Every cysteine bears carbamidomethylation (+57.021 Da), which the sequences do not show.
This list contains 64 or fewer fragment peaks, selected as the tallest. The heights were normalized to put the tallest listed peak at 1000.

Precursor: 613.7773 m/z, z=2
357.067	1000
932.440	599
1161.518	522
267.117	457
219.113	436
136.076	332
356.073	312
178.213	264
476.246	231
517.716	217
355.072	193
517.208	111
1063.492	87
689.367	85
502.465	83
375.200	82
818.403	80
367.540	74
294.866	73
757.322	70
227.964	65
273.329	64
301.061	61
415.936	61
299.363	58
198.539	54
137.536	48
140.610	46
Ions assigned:
y3	375.200
y4	476.246
y6	689.367
y7	818.403
y8	932.440
y9	1063.492
a2	267.117
imm(Y)	136.076
Candidate: YMNENVTNNK (confidence 99%)
PTMs: none
Formula: C50H79N15O19S
Monoisotopic mass: 1225.5397 Da
Matched intensity: 34%
Backbone bonds with an ion: 6 of 9
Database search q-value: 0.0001
From protein: Probable serine/threonine-protein kinase tsuA (LOC113497629, A0A7E5VXG7)
Observed mass: 1225.540 Da
Order taken from the database: N5-V6, N8-K10

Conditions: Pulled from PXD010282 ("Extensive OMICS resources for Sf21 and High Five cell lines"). Species listed for the study: Spodoptera frugiperda and Trichoplusia ni. Conditions of this sample: strain: High Five; material: cells; extract: tryptic peptides, high pH reversed-phase prefractionated; method: MaxQuant Andromeda peak list, HCD FTMS. Enzyme: trypsin. Peaks come from MaxQuant's processed lists, in which most multiply charged fragments are given as 1+.